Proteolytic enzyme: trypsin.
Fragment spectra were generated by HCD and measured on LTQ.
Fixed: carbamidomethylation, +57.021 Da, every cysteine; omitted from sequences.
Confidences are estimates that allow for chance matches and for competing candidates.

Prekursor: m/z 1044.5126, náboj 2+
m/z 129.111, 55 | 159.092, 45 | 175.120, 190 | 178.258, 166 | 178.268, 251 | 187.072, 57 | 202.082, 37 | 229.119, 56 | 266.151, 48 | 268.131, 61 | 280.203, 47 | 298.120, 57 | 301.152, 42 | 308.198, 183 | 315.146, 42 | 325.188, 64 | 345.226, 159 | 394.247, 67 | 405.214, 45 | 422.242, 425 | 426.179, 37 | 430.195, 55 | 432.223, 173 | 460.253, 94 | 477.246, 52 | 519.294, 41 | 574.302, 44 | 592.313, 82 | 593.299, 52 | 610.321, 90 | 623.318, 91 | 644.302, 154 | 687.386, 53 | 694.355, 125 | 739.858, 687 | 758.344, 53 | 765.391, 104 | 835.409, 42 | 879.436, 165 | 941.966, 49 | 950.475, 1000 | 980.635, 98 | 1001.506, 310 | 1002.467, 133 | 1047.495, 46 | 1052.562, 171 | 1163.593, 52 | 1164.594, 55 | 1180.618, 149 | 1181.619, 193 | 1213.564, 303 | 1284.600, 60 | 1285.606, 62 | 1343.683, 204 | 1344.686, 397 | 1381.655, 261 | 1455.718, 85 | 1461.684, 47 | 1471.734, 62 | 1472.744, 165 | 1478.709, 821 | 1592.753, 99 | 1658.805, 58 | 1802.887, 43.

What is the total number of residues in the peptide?
19 amino acid residues.

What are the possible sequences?
STPPINPPAPNPFNPDQER
Match probability: 0.99

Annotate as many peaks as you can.
y1 175.120, y3 432.223, y5 644.302, y6 758.344, y8 1002.467, y10 1213.564, y11 1284.600, y12 1381.655, y13 1478.709, y13 2+ 739.858, y14 1592.753, y16 1802.887, y17 2+ 950.475, b6 610.321, y13-NH3 1461.684, y17-NH3 2+ 941.966, b3-H2O 268.131, b6-H2O 592.313, b6-NH3 593.299, PPA internal 266.151, PPI internal 308.198, PIN internal 325.188, PPIN internal 422.242, PPAPN internal 477.246, PPINP internal 519.294, PPAPNP internal 574.302, y11 iso1 1285.606

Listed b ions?
b6.

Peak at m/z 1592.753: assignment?
The ion y14 gives the peak at m/z 1592.753; it corresponds to the last 14 residues (NPPAPNPFNPDQER), charge 1+.

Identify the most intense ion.
Ion y17 2+ is the peak at m/z 950.475: the last 17 residues (PPINPPAPNPFNPDQER), charge 2+.